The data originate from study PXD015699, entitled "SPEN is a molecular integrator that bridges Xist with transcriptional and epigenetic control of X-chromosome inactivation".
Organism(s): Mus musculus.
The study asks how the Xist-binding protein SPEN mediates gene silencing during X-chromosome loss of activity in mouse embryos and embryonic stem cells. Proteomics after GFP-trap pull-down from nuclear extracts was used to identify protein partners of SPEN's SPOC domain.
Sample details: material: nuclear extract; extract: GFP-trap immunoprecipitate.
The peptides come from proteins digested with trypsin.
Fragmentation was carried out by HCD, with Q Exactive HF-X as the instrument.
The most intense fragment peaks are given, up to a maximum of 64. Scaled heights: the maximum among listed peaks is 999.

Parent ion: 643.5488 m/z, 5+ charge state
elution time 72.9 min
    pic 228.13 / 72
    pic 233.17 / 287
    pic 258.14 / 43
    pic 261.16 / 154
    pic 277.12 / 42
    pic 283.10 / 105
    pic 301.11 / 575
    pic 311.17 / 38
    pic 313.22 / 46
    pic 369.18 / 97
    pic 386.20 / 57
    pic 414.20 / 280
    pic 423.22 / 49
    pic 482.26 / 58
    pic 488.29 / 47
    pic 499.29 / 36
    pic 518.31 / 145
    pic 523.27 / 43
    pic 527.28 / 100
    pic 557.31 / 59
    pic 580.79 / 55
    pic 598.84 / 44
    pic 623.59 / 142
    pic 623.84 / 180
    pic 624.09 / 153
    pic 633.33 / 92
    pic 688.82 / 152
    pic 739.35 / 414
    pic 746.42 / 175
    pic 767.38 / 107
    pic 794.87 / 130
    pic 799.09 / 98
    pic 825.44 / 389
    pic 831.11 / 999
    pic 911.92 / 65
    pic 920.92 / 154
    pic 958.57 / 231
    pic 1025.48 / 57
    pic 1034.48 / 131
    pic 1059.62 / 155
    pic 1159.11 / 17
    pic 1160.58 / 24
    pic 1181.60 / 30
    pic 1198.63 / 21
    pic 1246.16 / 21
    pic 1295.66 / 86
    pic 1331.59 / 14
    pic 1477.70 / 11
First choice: DGQILPVPNVVVRDVACGANHTLVLDSQKR, strong
Modifications: none | Molecular formula: C138H233N43O43S | Monoisotopic mass: 3212.7088 Da | Explained intensity: 47% | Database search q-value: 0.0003 | From protein: Protein RCC2 (Rcc2, Q8BK67) | Neutral mass: 3212.708 Da | Stretches of unproven order: D1-Q3, P6-V7, P8-N20, L23-V24, S27-R30
Peak assignments: {"283.10": "b3-18", "301.11": "b3", "311.17": "int. VPN", "386.20": "a4", "414.20": "b4", "499.29": "a5", "518.31": "y4", "527.28": "b5", "598.84": "y10^2+", "633.33": "y5", "746.42": "y6", "831.11": "y23^3+", "958.57": "y8", "1059.62": "y9", "1246.16": "y23^2+"}